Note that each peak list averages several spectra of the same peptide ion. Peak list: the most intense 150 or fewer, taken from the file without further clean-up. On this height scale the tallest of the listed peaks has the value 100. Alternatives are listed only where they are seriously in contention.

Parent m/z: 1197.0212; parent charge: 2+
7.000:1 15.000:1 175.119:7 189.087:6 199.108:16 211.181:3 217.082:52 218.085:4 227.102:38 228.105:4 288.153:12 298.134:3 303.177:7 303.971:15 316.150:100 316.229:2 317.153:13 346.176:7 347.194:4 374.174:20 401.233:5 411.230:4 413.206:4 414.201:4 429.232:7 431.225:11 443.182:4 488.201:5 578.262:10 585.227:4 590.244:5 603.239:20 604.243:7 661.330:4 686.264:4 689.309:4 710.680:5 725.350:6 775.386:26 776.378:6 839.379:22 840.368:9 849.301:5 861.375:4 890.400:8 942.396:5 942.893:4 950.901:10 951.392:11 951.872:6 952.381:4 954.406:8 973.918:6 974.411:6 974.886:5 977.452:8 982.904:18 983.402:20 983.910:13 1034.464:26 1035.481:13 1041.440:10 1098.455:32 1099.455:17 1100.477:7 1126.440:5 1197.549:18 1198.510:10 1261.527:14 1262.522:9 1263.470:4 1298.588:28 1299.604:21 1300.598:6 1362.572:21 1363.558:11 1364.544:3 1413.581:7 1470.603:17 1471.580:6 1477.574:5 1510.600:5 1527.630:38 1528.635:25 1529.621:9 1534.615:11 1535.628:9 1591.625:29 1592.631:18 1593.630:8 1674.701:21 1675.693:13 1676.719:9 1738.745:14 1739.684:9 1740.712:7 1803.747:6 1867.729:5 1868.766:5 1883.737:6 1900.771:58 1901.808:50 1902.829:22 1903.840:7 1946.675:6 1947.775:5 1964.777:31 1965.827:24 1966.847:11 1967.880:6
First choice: TDVLPEFGGDTYGSDNFM(ox)QQR (prob. 99%)
Chemical formula: C102H149N27O38S; Theoretical neutral mass: 2392.0278 Da; Protein: Outer membrane porin C (ompC, P06996); Residues: 125-145; Protein's organism: Escherichia coli; Order not fixed by the main ion series: T1-D2, E6-F7, M18-Q19
Peak assignments:
ion	m/z
y1	175.12
a2	189.09
PE-CO internal	199.11
b2	217.08
b2 isotope	218.09
PE internal	227.10
PE internal isotope	228.11
a3	288.15
b3-H2O	298.13
y2	303.18
b3	316.15
b3 isotope	317.15
PEF internal	374.17
a4	401.23
b4-H2O	411.23
y3-NH3	414.20
b4	429.23
y4	578.26
PEFGGD internal	603.24
PEFGGD internal isotope	604.24
y5-CH4SO	661.33
y5	725.35
y6-CH4SO	775.39
y6-CH4SO isotope	776.38
y6	839.38
y7-CH4SO	890.40
y17-CH4SO(2+)	950.90
y17-CH4SO(2+) isotope	951.39
y7	954.41
y17-H2O(2+)	973.92
y17-H2O(2+) isotope	974.41
y8-CH4SO	977.45
y17(2+)	982.90
y17(2+) isotope	983.40
y17(2+) 2nd isotope	983.91
y9-CH4SO	1034.46
y9-CH4SO isotope	1035.48
y8	1041.44
y9	1098.46
y9 isotope	1099.46
y9 2nd isotope	1100.48
y10	1261.53
y10 isotope	1262.52
y11-CH4SO	1298.59
y11-CH4SO isotope	1299.60
y11-CH4SO 2nd isotope	1300.60
y11	1362.57
y11 isotope	1363.56
y11 2nd isotope	1364.54
y12-CH4SO	1413.58
y13-CH4SO	1470.60
y12	1477.57
y14-CH4SO	1527.63
y14-CH4SO isotope	1528.64
y14-CH4SO 2nd isotope	1529.62
y13	1534.62
y13 isotope	1535.63
y14	1591.63
y14 isotope	1592.63
y14 2nd isotope	1593.63
y15-CH4SO	1674.70
y15-CH4SO isotope	1675.69
y15-CH4SO 2nd isotope	1676.72
y16-CH4SO	1803.75
y16	1867.73
y17-NH3	1947.78
y17	1964.78

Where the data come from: Sample source (organism): Escherichia coli. Note that fragmentation was by HCD.